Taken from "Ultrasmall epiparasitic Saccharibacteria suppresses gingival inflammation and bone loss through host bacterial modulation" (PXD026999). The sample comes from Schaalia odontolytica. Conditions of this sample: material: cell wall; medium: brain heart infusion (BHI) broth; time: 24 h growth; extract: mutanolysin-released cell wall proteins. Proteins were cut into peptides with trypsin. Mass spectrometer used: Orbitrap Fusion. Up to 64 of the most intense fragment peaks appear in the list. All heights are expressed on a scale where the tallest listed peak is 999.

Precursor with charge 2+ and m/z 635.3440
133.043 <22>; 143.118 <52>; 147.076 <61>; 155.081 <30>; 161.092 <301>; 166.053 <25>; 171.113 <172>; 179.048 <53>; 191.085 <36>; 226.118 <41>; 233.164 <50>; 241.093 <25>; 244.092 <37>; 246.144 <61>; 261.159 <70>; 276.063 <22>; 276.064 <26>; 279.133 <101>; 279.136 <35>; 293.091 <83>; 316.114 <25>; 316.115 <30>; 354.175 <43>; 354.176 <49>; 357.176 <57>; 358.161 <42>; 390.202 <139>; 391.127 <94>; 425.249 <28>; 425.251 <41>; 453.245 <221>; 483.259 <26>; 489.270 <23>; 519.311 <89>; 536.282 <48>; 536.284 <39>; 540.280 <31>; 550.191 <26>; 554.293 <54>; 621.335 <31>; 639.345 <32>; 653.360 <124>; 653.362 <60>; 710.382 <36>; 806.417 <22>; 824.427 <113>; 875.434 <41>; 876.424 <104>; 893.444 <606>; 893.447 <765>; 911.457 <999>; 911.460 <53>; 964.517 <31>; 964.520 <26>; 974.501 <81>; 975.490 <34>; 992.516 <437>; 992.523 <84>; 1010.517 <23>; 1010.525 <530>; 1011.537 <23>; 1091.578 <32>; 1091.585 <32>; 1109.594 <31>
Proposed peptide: GPAGAVTVGNSVVAA (prob. 0.99)
Precursor mass error: +0.8 ppm
Matched intensity: 60%
Backbone bonds with an ion: 11 of 14
Precursor neutral mass: 1268.673 Da
Specificity: one end was not made by the enzyme
Annotated peaks:
m/z 911.46: b_11
m/z 893.45: b_11-H2O
m/z 1010.53: b_12
m/z 992.52: b_12-H2O
m/z 161.09: y_2
m/z 453.25: b_6
m/z 171.11: int AV
m/z 824.43: b_10
m/z 653.36: b_8
m/z 554.29: b_7
m/z 143.12: int AV-CO
m/z 354.18: b_5
m/z 536.28: b_7-H2O
m/z 226.12: b_3
m/z 710.38: b_9
m/z 1091.59: b_13-H2O
m/z 1109.59: b_13
m/z 155.08: b_2
m/z 425.25: a_6
m/z 1011.54: b_12 isotope
m/z 806.42: b_10-H2O